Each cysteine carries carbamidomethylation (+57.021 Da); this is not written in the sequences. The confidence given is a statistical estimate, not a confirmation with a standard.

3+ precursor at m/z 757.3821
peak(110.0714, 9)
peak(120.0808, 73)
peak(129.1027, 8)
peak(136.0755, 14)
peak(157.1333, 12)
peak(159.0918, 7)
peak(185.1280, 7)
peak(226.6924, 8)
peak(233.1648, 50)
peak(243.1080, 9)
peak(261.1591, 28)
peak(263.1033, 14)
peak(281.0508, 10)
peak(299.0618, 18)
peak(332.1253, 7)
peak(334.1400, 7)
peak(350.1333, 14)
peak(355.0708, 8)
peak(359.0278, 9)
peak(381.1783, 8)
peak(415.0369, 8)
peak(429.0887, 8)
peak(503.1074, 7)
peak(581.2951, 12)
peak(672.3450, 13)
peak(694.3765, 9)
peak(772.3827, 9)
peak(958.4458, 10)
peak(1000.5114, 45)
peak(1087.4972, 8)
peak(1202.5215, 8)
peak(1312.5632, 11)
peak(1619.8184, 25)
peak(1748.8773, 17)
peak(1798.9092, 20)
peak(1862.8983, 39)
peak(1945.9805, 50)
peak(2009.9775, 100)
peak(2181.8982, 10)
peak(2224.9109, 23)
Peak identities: 120.08 imm F; 129.10 y1-H2O; 233.16 a2; 261.16 b2; 381.18 y3; 581.30 y5; 694.38 y6; 1000.51 b8-NH3; 1619.82 y14; 1748.88 y15; 1798.91 y16-CH4SO; 1862.90 y16; 1945.98 y17-CH4SO; 2009.98 y17
Candidate: FLFNELRPAVCNDLSIM(+15.99)SK
Certainty: high
Also possible: none
Mods: oxidation on M17 | Formula: C100H160N26O30S2 | Calculated mass: 2269.1235 Da | Precursor mass error: +0.4 ppm | Bonds covered: 7 of 18 | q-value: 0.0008 | Stretches of unproven order: F1-L2, L6-D13, S15-I16, M17-K19

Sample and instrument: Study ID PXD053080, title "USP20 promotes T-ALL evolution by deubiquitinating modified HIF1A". Organism of origin: Homo sapiens. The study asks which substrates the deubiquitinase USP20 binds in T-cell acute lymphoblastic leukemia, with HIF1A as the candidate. Conditions of this sample: material: cell lysate immunoprecipitate; genotype: USP20-Flag overexpression; treatment: anti-Flag (USP20-Flag) pull-down. Proteins were digested with trypsin. MS/MS acquired on Orbitrap Exploris 480. Fragment m/z values are singly charged equivalents where a charge could be assigned, and as recorded otherwise.